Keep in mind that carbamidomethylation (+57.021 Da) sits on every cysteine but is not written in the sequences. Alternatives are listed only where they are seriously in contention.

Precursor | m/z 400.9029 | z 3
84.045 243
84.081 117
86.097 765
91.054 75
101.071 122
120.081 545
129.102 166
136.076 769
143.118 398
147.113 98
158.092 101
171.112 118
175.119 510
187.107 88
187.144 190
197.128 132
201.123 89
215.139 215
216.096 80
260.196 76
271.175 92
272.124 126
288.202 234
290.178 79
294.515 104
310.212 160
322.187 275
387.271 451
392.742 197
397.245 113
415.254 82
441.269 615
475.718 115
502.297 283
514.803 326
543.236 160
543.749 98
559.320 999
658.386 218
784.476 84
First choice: ITLSQVGDVLR (99%)
Formula: C52H93N15O17
Cleavages seen: 8 of 10
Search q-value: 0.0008
From protein: Myosin light chain 1/3, skeletal muscle isoform (Myl1, P05977)
Position in protein: 64-74
Species: Mus musculus
Interpreted peaks:
84.045 243 immonium Q-NH3
84.081 117 ?
86.097 765 immonium L/I
91.054 75 ?
101.071 122 immonium Q
120.081 545 ?
129.102 166 ?
136.076 769 ?
143.118 398 ?
147.113 98 ?
158.092 101 y1-NH3
171.112 118 ?
175.119 510 y1
187.107 88 ?
187.144 190 a2
197.128 132 b2-H2O
201.123 89 LS internal
215.139 215 b2
216.096 80 SQ internal
260.196 76 ?
271.175 92 y2-NH3
272.124 126 VGD internal
288.202 234 y2
290.178 79 ?
294.515 104 ?
310.212 160 b3-H2O
322.187 275 ?
387.271 451 y3
392.742 197 ?
397.245 113 b4-H2O
415.254 82 b4
441.269 615 ?
475.718 115 ?
502.297 283 y4
514.803 326 ?
543.236 160 ?
543.749 98 ?
559.320 999 y5
658.386 218 y6
784.476 84 ?

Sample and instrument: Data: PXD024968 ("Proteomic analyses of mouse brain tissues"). In terms of species, the sample is from Mus musculus. The proteins underwent trypsin digestion. Instrument: Q Exactive HF (fragmentation by HCD).